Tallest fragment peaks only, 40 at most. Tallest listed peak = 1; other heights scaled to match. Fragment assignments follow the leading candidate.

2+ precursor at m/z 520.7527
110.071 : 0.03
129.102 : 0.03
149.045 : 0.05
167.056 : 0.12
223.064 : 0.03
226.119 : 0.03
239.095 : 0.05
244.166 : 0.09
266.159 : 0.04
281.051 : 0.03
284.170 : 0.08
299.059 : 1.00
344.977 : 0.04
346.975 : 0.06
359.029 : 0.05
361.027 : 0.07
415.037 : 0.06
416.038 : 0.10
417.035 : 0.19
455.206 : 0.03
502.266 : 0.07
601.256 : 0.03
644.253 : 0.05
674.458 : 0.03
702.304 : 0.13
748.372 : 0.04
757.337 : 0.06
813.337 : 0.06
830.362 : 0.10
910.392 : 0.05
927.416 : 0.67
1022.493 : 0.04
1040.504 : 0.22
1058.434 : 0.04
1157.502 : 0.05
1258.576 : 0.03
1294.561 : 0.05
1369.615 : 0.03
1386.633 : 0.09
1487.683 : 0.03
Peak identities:
284.170,y_2 +EK[Label:13C(6)15N(2)]
601.256,y_5 +SDD
702.304,y_6 +T
830.362,y_7 +Q
927.416,y_8 +P
757.337,b_7
266.159,y_2-H2O
813.337,y_7-NH3
910.392,y_8-NH3
455.206,y_8-H2O^2
1040.504,prec
644.253,PQTSDD internal
Top hit: LPQTSDDEK[Label:13C(6)15N(2)], 99%
Molecular formula: C36[13C]6H69N9[15N]2O19
Explained intensity: 37%
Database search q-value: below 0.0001
Taxon: Homo sapiens
Measured neutral mass: 1039.491 Da
Order not shown by the fragments: S5-D7, E8-K9

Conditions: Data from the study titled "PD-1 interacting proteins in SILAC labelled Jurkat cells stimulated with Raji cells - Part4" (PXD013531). Origin (species): Homo sapiens. Sample details: strain: Jurkat T cells with heavy-labelled Raji B cells; material: PD-1-OST affinity-purified complexes from cell lysate; extract: Strep-Tactin affinity purification. Digestion of the proteins employed trypsin. What were the spectra measured on? Orbitrap Fusion Lumos. Fragment m/z values are singly charged equivalents where a charge could be assigned, and as recorded otherwise.